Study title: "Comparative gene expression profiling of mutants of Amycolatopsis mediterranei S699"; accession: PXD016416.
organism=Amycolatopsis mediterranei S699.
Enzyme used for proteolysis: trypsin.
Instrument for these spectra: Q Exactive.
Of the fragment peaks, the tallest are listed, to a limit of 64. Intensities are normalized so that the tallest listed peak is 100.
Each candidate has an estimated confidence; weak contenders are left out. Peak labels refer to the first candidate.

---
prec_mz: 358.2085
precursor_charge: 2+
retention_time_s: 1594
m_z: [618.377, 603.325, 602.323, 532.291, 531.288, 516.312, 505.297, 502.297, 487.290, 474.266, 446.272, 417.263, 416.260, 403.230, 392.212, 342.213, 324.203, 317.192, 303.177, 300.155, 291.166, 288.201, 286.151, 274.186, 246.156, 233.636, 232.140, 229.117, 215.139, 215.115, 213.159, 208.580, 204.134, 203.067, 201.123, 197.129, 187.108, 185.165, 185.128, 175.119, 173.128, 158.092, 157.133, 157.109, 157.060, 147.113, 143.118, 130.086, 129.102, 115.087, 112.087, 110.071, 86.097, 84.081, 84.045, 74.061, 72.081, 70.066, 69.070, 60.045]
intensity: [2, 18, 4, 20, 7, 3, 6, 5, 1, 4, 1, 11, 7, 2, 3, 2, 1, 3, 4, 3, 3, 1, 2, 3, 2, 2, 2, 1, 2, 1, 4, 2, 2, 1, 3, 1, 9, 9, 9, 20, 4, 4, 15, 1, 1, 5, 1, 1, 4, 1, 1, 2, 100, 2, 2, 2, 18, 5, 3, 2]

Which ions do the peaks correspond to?
175.119 is y1+ +R; 232.140 is y2+ +G; 303.177 is y3+ +A; 416.260 is y4+ +L; 531.288 is y5+ +D; 602.323 is y6+ +A; 185.128 is b2+ +IA; 300.155 is b3+ +D; 157.109 is y1-H2O+; 158.092 is y1-NH3+; 215.115 is y2-NH3+; 286.151 is y3-NH3+; 157.133 is a2+; 201.123 is internal DL-CO; 229.117 is internal DL; 86.097 is immonium L/I; 112.087 is immonium R-NH3

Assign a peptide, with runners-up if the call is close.
* IADLAGR 98%

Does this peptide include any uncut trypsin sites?
None present.

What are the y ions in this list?
y1, y2, y3, y4, y5 and y6.

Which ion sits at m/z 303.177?
The peak at m/z 303.177 is y3+: the last 3 residues (AGR), charge 1+.

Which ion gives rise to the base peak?
The annotation at m/z 86.097 is immonium L/I, which stands for the immonium ion of leucine or isoleucine.